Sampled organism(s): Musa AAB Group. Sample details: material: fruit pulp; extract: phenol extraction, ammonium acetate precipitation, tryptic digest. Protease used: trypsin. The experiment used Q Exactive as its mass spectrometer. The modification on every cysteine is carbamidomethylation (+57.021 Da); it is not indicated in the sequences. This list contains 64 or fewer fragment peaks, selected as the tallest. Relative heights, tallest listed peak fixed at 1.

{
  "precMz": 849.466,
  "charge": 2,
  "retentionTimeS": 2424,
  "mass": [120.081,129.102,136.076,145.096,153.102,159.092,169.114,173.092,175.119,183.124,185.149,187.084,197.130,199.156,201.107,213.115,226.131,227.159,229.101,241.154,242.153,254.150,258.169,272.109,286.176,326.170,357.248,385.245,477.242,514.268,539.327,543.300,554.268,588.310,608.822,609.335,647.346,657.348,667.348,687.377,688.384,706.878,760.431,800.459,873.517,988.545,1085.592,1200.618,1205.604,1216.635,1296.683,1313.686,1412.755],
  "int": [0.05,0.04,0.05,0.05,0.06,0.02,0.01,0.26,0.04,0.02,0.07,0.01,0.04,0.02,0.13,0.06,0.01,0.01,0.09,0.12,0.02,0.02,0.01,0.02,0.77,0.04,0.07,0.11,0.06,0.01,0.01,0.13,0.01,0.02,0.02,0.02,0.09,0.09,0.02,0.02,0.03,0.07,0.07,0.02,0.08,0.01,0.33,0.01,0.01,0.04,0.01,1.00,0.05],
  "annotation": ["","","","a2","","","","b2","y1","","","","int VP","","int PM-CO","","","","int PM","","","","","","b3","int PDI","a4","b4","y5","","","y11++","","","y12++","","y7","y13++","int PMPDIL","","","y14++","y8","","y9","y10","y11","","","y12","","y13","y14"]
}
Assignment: TAIVPMPDILGLGSSAR
P(correct): 99%
Modifications: none
Formula: C74H128N20O23S
Monoisotopic mass: 1696.9182 Da
Matched intensity: 82%
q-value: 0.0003
Source protein: 4-alpha-glucanotransferase (GSMUA_78630.1, A0A804I688)
Residues: 530-546
Order not shown by the fragments: T1-A2, G11-L12, G13-A16